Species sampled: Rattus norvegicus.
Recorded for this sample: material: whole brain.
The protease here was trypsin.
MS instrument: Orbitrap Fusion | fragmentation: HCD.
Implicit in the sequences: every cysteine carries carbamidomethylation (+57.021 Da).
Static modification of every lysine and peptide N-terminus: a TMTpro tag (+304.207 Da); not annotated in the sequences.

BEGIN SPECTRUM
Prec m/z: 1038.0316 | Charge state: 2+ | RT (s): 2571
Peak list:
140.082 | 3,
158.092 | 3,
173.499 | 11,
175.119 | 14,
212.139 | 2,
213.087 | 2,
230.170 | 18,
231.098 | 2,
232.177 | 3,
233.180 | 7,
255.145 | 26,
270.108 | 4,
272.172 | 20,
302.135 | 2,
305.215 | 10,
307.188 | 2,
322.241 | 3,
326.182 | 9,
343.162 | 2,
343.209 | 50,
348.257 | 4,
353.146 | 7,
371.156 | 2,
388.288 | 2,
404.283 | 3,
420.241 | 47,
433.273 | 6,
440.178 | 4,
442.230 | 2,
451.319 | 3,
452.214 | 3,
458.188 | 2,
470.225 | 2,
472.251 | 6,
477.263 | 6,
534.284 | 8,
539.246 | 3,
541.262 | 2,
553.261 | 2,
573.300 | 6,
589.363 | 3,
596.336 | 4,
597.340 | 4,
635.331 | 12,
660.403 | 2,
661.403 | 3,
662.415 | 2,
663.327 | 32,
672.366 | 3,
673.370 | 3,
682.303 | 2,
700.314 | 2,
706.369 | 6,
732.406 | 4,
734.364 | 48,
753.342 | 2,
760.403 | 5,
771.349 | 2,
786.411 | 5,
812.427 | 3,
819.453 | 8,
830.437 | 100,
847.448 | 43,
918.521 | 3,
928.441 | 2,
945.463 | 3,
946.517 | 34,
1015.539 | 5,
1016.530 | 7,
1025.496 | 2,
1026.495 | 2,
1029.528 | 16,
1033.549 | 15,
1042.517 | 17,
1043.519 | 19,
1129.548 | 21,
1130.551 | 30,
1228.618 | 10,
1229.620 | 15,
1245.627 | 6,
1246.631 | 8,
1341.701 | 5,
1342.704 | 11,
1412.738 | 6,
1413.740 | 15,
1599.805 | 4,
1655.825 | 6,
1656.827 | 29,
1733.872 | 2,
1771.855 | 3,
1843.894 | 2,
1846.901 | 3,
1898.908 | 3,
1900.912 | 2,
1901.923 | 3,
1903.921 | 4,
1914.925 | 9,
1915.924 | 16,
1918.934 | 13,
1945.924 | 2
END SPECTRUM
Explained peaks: 175.119: y1+, 272.172: y2+, 343.209: y3+, 472.251: y4+, 573.300: y5+, 672.366: y6+, 830.437: y8+, 945.463: y9+, 1042.517: y10+, 1129.548: y11+, 1228.618: y12+, 1341.701: y13+, 1412.738: y14+, 1655.825: y17+, 420.241: b1+, 477.263: b2+, 534.284: b3+, 663.327: b4+, 734.364: b5+, 847.448: b6+, 946.517: b7+, 1033.549: b8+, 1245.627: b10+, 158.092: y1-NH3+, 255.145: y2-NH3+, 326.182: y3-NH3+, 812.427: y8-H2O+, 928.441: y9-NH3+, 1025.496: y10-NH3+, 1015.539: b8-H2O+, 635.331: a4+, 706.369: a5+, 819.453: a6+, 918.521: a7+, 1029.528: precursor-NH3++, 213.087: PD internal, 231.098: TE internal, 270.108: PDG internal, 302.135: TEA internal, 371.156: PDGT internal, 470.225: PDGTV internal, 305.215: intact tag, 1026.495: y10-NH3+ iso1, 1043.519: y10+ iso1, 1229.620: y12+ iso1, 1246.631: b10+ iso1
Likeliest peptide: DGGEALVSPDGTVTEAPR (prob. 0.99)
Mods: only the fixed ones | Precursor error: -0.8 ppm | Intensity explained: 70% | Cleavages seen: 16 of 17 | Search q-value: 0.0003 | Protein: Adenosylhomocysteinase-like 2 (Ahcyl2, A0A8I6ABA9) | Position in protein: 139-156 | Measured neutral mass: 2074.049 Da | Residues whose order the peaks leave open: G11-T12